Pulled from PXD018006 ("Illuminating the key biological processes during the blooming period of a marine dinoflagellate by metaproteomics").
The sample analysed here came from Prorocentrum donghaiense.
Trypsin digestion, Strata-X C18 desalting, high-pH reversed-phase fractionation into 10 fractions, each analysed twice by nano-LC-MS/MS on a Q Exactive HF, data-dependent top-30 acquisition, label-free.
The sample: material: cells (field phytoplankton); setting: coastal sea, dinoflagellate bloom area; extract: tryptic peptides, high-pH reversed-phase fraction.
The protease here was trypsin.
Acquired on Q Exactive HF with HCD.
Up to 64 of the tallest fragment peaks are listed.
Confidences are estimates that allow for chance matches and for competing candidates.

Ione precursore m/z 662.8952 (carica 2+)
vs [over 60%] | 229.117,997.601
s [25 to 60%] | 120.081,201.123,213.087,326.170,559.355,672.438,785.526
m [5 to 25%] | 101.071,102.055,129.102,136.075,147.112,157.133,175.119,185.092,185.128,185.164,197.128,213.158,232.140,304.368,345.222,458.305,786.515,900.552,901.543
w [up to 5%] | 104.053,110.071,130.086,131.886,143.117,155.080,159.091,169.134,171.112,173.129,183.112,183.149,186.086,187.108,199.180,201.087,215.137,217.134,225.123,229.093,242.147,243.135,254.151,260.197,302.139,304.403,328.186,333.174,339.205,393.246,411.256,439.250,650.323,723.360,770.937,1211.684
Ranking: {"LDVPDLLTLLGR": "very strong, 99%"}
Intensity explained: 62%
Cleavages seen: 11 of 11
Source protein: Nuclear pore complex protein Nup85 (PCOR1329_LOCUS61258, A0ABN9VVV7)
Position in protein: 309-320
Observed mass: 1323.776 Da
Order not shown by the fragments: none
Fragment ions: y1 at 175.119 | y2 at 232.140 | y3 at 345.222 | y4 at 458.305 | y5 at 559.355 | y6 at 672.438 | y7 at 785.526 | y8 at 900.552 | y9 at 997.601 | y11 at 1211.684 | b2 at 229.117 | b3 at 328.186 | a2 at 201.123 | int LG-CO at 143.117 | int VP-CO at 169.134 | int LG at 171.112 | int PD-CO at 185.092 | int VP at 197.128 | int PD at 213.087 | int LT at 215.137 | int PDL at 326.170